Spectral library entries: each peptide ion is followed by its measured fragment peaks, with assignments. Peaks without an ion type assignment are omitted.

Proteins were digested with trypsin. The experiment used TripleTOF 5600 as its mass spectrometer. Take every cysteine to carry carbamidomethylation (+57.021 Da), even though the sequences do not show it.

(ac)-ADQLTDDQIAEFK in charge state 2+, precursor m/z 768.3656
147.11|2 <y1>;229.08|15 <b2>;
294.18|27 <y2>;357.14|30 <b3>;
405.21|10 <y3-H2O>;423.23|20 <y3>;
460.17|6 <int(TDDQ)>;470.23|28 <b4>;
494.26|31 <y4>;571.27|13 <b5>;
607.34|8 <y5>;850.43|13 <y7>;
965.46|32 <y8>;1042.46|21 <b9>;
1066.50|100 <y9>;1179.59|27 <y10>;
1242.55|5 <b11>;1290.61|3 <y11-NH3>;
1389.61|3 <b12>
Est. probability: 99%

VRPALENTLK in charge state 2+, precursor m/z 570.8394
130.09|31 <y1-NH3>;141.10|4 <int(PA-CO)>;
147.11|16 <y1>;169.10|8 <int(PA)>;
239.15|100 <b2-NH3>;256.18|24 <b2>;
260.20|19 <y2>;336.20|4 <b3-NH3>;
390.72|4 <b7²⁺>;407.24|9 <b4-NH3>;
411.22|13 <int(PALE)>;424.27|34 <b4>;
441.24|12 <b8²⁺>;443.26|4 <y8²⁺>;
475.28|11 <y4>;509.36|32 <a5>;
525.27|8 <int(PALEN)>;537.35|40 <b5>;
638.40|25 <a6>;666.39|99 <b6>;
752.44|19 <a7>;780.44|62 <b7>;
853.49|83 <a8>;863.47|42 <b8-H2O>;
881.48|79 <b8>;885.50|61 <y8>;
976.55|4 <b9-H2O>;994.56|48 <b9>
Est. probability: 99%

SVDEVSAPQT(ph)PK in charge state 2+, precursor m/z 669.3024
129.10|3 <y1-H2O>;147.11|5 <y1>;
159.11|22 <a2>;187.10|12 <b2>;
244.17|6 <y2>;284.12|8 <b3-H2O>;
302.14|21 <b3>;327.20|13 <y3-H3PO4>;
344.15|19 <int(VDE)>;403.18|8 <a4>;
407.13|9 <int(PQT(ph))>;413.17|12 <b4-H2O>;
431.18|28 <b4>;512.23|12 <b5-H2O>;
530.25|18 <b5>;552.31|20 <y5-H3PO4>;
650.29|82 <y5>;688.31|6 <b7>;
710.38|17 <y7-H3PO4>;721.33|28 <y6>;
790.35|3 <y7-H2O>;791.33|3 <y7-NH3>;
808.36|100 <y7>;809.45|10 <y8-H3PO4>;
889.42|4 <y8-H2O>;907.43|28 <y8>;
1018.47|3 <y9-H2O>;1036.49|8 <y9>;
1151.50|25 <y10>
Est. probability: 99%